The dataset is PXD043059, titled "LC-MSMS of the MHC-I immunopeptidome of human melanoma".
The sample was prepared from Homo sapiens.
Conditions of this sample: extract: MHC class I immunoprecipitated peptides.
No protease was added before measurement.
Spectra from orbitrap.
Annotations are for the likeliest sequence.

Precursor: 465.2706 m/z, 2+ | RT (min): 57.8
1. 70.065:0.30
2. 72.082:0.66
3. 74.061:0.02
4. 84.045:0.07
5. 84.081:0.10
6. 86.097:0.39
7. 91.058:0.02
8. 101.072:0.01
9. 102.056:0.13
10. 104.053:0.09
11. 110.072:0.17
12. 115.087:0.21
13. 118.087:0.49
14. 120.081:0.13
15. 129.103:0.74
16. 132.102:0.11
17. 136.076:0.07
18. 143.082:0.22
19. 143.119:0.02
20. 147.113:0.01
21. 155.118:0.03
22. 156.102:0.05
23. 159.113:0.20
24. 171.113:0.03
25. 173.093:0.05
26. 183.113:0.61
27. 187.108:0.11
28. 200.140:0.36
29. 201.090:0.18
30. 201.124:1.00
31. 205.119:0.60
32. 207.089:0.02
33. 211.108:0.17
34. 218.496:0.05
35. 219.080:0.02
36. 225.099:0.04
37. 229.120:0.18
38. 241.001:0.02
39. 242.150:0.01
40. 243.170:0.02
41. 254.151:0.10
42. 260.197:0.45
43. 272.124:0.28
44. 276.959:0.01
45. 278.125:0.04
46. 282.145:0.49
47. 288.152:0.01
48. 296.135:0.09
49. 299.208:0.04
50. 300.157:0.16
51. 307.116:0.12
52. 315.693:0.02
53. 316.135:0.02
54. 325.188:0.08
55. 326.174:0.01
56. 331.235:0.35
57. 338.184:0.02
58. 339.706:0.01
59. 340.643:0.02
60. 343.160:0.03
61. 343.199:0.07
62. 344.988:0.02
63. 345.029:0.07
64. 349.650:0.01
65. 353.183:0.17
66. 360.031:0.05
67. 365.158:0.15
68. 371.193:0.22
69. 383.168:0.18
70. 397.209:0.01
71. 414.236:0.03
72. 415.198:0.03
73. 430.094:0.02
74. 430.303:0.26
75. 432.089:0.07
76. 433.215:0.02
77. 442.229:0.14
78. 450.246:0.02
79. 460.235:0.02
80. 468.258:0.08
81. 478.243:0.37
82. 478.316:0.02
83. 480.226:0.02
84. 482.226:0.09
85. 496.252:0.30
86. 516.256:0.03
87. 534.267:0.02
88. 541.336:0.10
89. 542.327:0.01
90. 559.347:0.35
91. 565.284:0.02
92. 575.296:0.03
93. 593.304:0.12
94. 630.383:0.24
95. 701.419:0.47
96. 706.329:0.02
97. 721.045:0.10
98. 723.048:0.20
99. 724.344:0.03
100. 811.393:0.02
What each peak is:
* 132.102 = y1 +L
* 260.197 = y2 +K
* 331.235 = y3 +A
* 430.303 = y4 +V
* 559.347 = y5 +E
* 630.383 = y6 +A
* 315.693 = y6++
* 701.419 = y7 +A
* 229.120 = b2 +EV
* 300.157 = b3 +A
* 371.193 = b4 +A
* 243.170 = y2-NH3
* 541.336 = y5-H2O
* 211.108 = b2-H2O
* 282.145 = b3-H2O
* 353.183 = b4-H2O
* 482.226 = b5-H2O
* 102.056 = a1
* 201.124 = a2
* 343.199 = a4
* 115.087 = int. AA-CO
* 143.082 = int. AA
* 143.119 = int. VA-CO
* 171.113 = int. VA
* 200.140 = int. AK
* 242.150 = int. VAA
* 272.124 = int. AAE
* 299.208 = int. VAK
* 72.082 = imm V
* 84.045 = imm E-H2O
* 84.081 = imm K-NH3
* 86.097 = imm L/I
What it could be:
- EVAAEVAKL	very strong
Chemical formula: C41H72N10O14
Cleavages seen: 7 of 8
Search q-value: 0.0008
Protein match: Methionine--tRNA ligase, cytoplasmic (MARS1, P56192)
Precursor neutral mass: 928.527 Da
Order not fixed by the main ion series: E1-V2
Likely interfering peptide: SAHSLPMSV [z=2] - y1 118.087, y2 205.119, b3 296.135, b4 383.168, y4 433.215, b5 496.252, b6 593.304, b7 724.344